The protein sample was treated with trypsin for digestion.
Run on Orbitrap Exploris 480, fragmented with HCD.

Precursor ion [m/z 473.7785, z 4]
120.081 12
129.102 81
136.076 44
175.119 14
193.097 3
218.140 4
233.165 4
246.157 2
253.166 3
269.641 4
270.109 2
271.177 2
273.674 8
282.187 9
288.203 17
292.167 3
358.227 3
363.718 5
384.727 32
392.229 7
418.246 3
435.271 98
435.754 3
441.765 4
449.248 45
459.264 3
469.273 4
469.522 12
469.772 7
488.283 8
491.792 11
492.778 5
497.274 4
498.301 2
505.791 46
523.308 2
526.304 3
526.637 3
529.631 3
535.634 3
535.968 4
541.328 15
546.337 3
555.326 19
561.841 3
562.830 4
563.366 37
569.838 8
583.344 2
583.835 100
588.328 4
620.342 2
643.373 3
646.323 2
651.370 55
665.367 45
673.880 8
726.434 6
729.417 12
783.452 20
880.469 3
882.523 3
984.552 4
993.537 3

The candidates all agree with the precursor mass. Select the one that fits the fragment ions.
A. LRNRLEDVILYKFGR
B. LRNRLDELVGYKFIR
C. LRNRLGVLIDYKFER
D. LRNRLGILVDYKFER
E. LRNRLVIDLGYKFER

B
The matched b and y ions number 7 for A, 23 for B, 2 for C, 2 for D and 2 for E.

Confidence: near certain
Labelled peaks: 583.835 [b10(2+)]; 435.271 [y3]; 505.791 [b8(2+)]; 449.248 [b7(2+)]; 665.367 [b11(2+)]; 136.076 [Imm-Y]; 563.366 [y4]; 384.727 [b6(2+)]; 783.452 [y6]; 555.326 [b9(2+)]; 288.203 [y2]; 175.119 [y1]; 120.081 [Imm-F]; 729.417 [b12(2+)]; 469.522 [prec-NH3(4+)]; 282.187 [y4(2+)]; 273.674 [y4-NH3(2+)]; 469.772 [prec-NH3(4+) isotope]; 392.229 [y6(2+)]; 726.434 [y5]; 363.718 [y5(2+)]; 562.830 [y9(2+)]; 535.968 [b13(3+) isotope]; 218.140 [y3(2+)]; 441.765 [y7(2+)]; 497.274 [b8-NH3(2+)]; 469.273 [prec-H2O(4+)]; 535.634 [b13(3+)]; 292.167 [int(YK)]; 880.469 [b7-NH3]; 546.337 [y4-NH3]; 418.246 [y3-NH3]; 882.523 [y7]; 253.166 [b2-NH3]; 271.177 [y2-NH3]; 498.301 [y8(2+)]; 523.308 [b4-NH3]; 620.342 [y10(2+)]